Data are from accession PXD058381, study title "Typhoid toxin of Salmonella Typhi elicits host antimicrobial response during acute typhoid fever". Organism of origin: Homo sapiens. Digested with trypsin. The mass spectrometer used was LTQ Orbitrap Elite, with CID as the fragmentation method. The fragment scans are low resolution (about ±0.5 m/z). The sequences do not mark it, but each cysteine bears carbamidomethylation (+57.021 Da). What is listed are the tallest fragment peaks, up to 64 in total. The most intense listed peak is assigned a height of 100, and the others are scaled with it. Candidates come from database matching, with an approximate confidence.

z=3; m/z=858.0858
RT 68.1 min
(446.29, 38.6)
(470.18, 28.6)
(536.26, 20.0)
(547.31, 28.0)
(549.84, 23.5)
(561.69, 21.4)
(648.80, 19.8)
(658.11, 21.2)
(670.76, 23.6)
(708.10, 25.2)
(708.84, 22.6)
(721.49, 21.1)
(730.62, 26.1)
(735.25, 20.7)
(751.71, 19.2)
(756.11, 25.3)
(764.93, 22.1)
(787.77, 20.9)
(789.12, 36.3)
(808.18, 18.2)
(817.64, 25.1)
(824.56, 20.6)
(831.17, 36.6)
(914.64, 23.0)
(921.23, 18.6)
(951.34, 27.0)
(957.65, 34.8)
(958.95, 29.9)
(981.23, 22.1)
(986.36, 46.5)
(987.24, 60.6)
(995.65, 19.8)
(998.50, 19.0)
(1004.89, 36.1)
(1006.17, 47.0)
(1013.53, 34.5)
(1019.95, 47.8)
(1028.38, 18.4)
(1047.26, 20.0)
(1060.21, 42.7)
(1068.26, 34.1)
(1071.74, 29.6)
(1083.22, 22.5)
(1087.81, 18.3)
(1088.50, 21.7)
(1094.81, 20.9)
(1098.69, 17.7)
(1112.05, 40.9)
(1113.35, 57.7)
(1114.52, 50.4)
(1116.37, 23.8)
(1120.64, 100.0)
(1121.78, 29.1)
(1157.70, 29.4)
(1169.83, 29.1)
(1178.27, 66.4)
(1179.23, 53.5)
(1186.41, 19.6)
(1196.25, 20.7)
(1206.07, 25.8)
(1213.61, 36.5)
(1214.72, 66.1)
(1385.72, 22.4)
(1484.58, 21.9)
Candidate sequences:
- GMTRPLSTLISSSQS[Formyl]CQYTLDAK	75%
- GMTRPLSTLISS[Formyl]SQSCQYTLDAK	5%
- GMTRPLSTLISSS[Formyl]QSCQYTLDAK	5%
- anything else	15%
Positional isomers that this scan does not fully resolve.
Protein: Apolipoprotein B-100 (APOB, P04114)
Location: 230-252
Protein's organism: Homo sapiens
Observed mass: 2571.236 Da
Matched peaks under the best match: 1120.64 = b20²⁺, 1178.27 = b21²⁺, 1113.35 = y9, 1114.52 = y9+i, 446.29 = y4 or b4, 1213.61 = b22²⁺, 957.65 = b9, 1013.53 = b18²⁺, 958.95 = y17²⁺, 1157.70 = b11, 547.31 = y5, 730.62 = b14²⁺, 721.49 = b14-H2O²⁺, 998.50 = y8